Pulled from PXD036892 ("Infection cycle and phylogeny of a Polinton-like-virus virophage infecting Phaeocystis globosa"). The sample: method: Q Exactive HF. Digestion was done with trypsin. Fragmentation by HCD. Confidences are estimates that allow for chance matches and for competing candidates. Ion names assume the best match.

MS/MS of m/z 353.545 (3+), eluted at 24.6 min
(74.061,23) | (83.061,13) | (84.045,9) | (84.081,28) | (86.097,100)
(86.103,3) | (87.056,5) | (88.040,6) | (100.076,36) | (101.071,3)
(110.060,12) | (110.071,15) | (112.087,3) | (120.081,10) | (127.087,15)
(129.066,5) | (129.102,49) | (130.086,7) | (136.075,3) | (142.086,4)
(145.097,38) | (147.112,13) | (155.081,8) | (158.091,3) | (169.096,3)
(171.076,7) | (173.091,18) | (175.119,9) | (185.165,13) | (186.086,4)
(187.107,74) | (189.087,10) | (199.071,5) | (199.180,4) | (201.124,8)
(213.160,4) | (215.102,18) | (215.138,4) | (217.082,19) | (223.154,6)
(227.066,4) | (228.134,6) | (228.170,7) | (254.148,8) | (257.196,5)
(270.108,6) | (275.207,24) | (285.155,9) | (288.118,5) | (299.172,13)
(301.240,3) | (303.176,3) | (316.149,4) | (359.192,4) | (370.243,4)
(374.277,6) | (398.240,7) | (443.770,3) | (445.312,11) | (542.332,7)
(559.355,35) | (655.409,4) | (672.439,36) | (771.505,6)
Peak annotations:
| m/z | ion |
|---|---|
| 147.112 | y1 +K |
| 74.061 | y1^2 |
| 275.207 | y2 +K |
| 374.277 | y3 +V |
| 445.312 | y4 +A |
| 559.355 | y5 +N |
| 672.439 | y6 +I |
| 771.505 | y7 +V |
| 443.770 | y8^2 +D |
| 173.091 | b2 +AT |
| 288.118 | b3 +D |
| 129.102 | y1-18 |
| 130.086 | y1-17 |
| 257.196 | y2-18 |
| 542.332 | y5-17 |
| 655.409 | y6-17 |
| 155.081 | b2-18 |
| 270.108 | b3-18 |
| 145.097 | a2 |
| 158.091 | int. NA-28 |
| 185.165 | int. VI-28 |
| 186.086 | int. NA |
| 187.107 | int. DV-28 |
| 189.087 | int. TD-28 |
| 199.071 | int. TD-18 |
| 213.160 | int. VI |
| 215.102 | int. DV |
| 217.082 | int. TD |
| 228.134 | int. IN |
| 228.170 | int. VK |
| 285.155 | int. NAV |
| 299.172 | int. INA |
| 316.149 | int. TDV |
| 398.240 | int. VINA |
| 84.081 | immonium K-17 |
| 86.097 | immonium L/I |
| 87.056 | immonium N |
| 88.040 | immonium D |
Matches:
1. ATDVINAVKK | confident, 99%
Modifications: none | Chemical formula: C46H83N13O15 | Share of listed intensity explained: 76% | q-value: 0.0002 | Observed mass: 1057.613 Da | Order not fixed by the main ion series: A1-T2